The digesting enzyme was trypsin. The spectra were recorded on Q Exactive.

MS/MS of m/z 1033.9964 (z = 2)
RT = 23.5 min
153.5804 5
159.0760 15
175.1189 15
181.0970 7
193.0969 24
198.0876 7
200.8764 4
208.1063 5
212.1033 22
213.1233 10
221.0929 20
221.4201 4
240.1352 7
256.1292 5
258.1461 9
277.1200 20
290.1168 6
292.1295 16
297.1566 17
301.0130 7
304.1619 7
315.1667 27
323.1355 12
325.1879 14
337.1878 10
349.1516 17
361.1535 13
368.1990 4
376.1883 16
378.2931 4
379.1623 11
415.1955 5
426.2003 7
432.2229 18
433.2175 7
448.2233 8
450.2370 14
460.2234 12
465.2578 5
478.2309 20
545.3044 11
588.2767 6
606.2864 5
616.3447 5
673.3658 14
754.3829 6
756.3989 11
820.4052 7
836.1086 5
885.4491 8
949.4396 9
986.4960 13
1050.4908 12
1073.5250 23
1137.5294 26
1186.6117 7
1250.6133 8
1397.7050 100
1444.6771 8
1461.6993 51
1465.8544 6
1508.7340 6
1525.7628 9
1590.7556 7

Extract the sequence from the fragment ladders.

Precursor neutral mass is 2065.978 Da (m/z 1033.9964, charge state 2+).

y series (read from the C-terminus; start 19.018, water plus a proton):
y1 175.1189: +156.1011 = R
y2 304.1619: +129.0430 = E
y3 432.2229: +128.0610 = Q
y4 545.3044: +113.0815 = L/I
y5 616.3447: +71.0403 = A
y6 673.3658: +57.0211 = G
y7 820.4052: +147.0394 = M(+15.99)
y8 949.4396: +129.0344 = E
y9 1050.4908: +101.0512 = T
y10 1137.5294: +87.0386 = S
y11 1250.6133: +113.0839 = L/I
y13 1461.6993: +211.0860 = a gap that fits N + P (order open)
End of the y ladder to MH+: 605.29 = a gap that this step does not resolve

b ions read from the N-terminal end; the starting point is a proton (1.007):
b2 159.0760: +158.0687 = a gap that fits A + S, or G + T (order open)
b3 258.1461: +99.0701 = V
b4 315.1667: +57.0206 = G
b5 478.2309: +163.0642 = Y
b6 606.2864: +128.0555 = Q

These steps get as far as (158.0687 Da)VGYQ(211.0860 Da)LSTEM(+15.99)GALQER, leaving the gaps open. L = Leu or Ile.

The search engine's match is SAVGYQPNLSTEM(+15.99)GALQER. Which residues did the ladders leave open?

Gap 158.0687 -> SA (158.069)
Gap 211.0860 -> PN (211.096)
Its calculated mass is 2065.974 Da, and the precursor gives 2065.978.

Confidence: firm, 99%
Fragment assignments: y1 175.1189, y2 304.1619, y3 432.2229, y4 545.3044, y5 616.3447, y6 673.3658, y7 820.4052, y8 949.4396, y9 1050.4908, y10 1137.5294, y11 1250.6133, y13 1461.6993, b2 159.0760, b3 258.1461, b4 315.1667, b5 478.2309, b6 606.2864, y3-NH3 415.1955, y7-CH4SO 756.3989, y8-CH4SO 885.4491, y9-CH4SO 986.4960, y10-CH4SO 1073.5250, y11-CH4SO 1186.6117, y13-CH4SO 1397.7050, y13-NH3 1444.6771, y14-CH4SO 1525.7628, b3-H2O 240.1352, b4-H2O 297.1566, b5-H2O 460.2234, b6-H2O 588.2767, a5 450.2370, int. PNL 325.1879, int. GYQ 349.1516, int. VGYQ 448.2233